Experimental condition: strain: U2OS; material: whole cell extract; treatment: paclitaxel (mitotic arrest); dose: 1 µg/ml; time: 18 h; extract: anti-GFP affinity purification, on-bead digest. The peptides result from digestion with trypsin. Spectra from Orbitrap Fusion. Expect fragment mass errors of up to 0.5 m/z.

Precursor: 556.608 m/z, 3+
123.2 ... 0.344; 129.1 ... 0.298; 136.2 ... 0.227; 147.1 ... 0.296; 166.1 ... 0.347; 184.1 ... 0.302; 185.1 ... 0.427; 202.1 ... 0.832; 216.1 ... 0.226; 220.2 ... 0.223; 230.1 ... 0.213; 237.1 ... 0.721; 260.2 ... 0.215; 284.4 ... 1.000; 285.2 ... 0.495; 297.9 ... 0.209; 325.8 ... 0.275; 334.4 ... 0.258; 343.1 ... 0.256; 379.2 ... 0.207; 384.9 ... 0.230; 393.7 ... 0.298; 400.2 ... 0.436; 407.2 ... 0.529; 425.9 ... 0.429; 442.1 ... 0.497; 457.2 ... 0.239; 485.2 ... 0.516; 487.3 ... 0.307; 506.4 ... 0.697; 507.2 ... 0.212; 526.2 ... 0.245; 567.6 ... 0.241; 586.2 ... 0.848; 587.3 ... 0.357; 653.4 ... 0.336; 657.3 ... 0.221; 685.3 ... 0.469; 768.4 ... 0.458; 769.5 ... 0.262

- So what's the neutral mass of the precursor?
  1666.802 Da, calculated as (m/z − 1.00728) × 3.

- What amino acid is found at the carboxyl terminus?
  That is lysine (K).

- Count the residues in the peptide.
  14 residues.

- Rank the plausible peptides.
  VHYGEVTNDFVM(ox)LK (confident)

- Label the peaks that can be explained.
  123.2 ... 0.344 ?; 129.1 ... 0.298 y1-H2O; 136.2 ... 0.227 imm Y; 147.1 ... 0.296 y1; 166.1 ... 0.347 ?; 184.1 ... 0.302 ?; 185.1 ... 0.427 ?; 202.1 ... 0.832 ?; 216.1 ... 0.226 ?; 220.2 ... 0.223 ?; 230.1 ... 0.213 ?; 237.1 ... 0.721 b2; 260.2 ... 0.215 y2; 284.4 ... 1.000 ?; 285.2 ... 0.495 ?; 297.9 ... 0.209 ?; 325.8 ... 0.275 ?; 334.4 ... 0.258 ?; 343.1 ... 0.256 b6++; 379.2 ... 0.207 ?; 384.9 ... 0.230 y6++ or b7-H2O++; 393.7 ... 0.298 b7++; 400.2 ... 0.436 b3; 407.2 ... 0.529 y3; 425.9 ... 0.429 ?; 442.1 ... 0.497 ?; 457.2 ... 0.239 b4; 485.2 ... 0.516 ?; 487.3 ... 0.307 ?; 506.4 ... 0.697 y4; 507.2 ... 0.212 y4 13C; 526.2 ... 0.245 ?; 567.6 ... 0.241 ?; 586.2 ... 0.848 b5; 587.3 ... 0.357 b5 13C; 653.4 ... 0.336 y5; 657.3 ... 0.221 a6; 685.3 ... 0.469 b6; 768.4 ... 0.458 y6; 769.5 ... 0.262 y6 13C

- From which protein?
  Large ribosomal subunit protein uL3 (RPL3, P39023), residues 321 to 334.

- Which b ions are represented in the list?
  b2, b3, b4, b5, b6 and b7.

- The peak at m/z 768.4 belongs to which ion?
  That peak, m/z 768.4, is y6: the last 6 residues (DFVMLK), charge 1+.